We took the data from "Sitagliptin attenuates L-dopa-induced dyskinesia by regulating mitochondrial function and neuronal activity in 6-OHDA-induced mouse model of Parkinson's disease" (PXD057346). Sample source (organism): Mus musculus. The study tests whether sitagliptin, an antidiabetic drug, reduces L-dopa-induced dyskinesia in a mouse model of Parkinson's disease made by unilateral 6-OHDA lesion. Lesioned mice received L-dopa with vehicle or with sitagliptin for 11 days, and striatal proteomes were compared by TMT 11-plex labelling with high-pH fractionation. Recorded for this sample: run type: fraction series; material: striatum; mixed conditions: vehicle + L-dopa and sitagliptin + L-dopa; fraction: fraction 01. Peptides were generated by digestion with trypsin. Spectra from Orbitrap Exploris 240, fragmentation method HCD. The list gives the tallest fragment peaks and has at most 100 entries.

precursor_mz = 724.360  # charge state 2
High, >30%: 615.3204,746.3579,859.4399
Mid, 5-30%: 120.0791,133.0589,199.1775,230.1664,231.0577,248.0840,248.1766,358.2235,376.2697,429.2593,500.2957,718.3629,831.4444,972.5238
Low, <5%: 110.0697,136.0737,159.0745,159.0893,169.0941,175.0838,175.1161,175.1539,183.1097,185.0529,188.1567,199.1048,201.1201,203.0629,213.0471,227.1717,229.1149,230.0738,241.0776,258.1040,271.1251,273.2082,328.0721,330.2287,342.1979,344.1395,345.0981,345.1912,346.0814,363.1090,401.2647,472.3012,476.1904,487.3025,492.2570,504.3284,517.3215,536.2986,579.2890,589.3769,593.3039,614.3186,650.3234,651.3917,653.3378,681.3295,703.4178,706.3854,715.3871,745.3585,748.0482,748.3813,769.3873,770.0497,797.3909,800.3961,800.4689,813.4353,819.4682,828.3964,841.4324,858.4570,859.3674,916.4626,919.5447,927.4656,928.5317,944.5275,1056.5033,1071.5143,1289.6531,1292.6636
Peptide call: [+229.1629]-QAADMILLDDN (almost certain)
Theoretical neutral mass: 1446.7227 Da; Backbone bonds with an ion: 10 of 10; Precursor neutral mass: 1446.705 Da; Specificity: one end was not made by the enzyme
Peak annotations:
m/z 133.0589: y1
m/z 199.1775: int IL-CO
m/z 201.1201: int LD-CO
m/z 227.1717: int IL
m/z 229.1149: int LD
m/z 230.0738: y2-H2O
m/z 230.1664: cleaved tag
m/z 231.0577: y2-NH3
m/z 248.0840: y2
m/z 258.1040: int AAD
m/z 330.2287: a1
m/z 342.1979: int LLD
m/z 344.1395: int LDD
m/z 345.0981: y3-H2O
m/z 346.0814: y3-NH3
m/z 358.2235: b1
m/z 363.1090: y3
m/z 401.2647: a2
m/z 429.2593: b2
m/z 472.3012: a3
m/z 476.1904: y4
m/z 500.2957: b3
m/z 615.3204: b4
m/z 718.3629: a5
m/z 746.3579: b5
m/z 831.4444: a6
m/z 841.4324: b6-H2O
m/z 859.4399: b6
m/z 944.5275: a7
m/z 972.5238: b7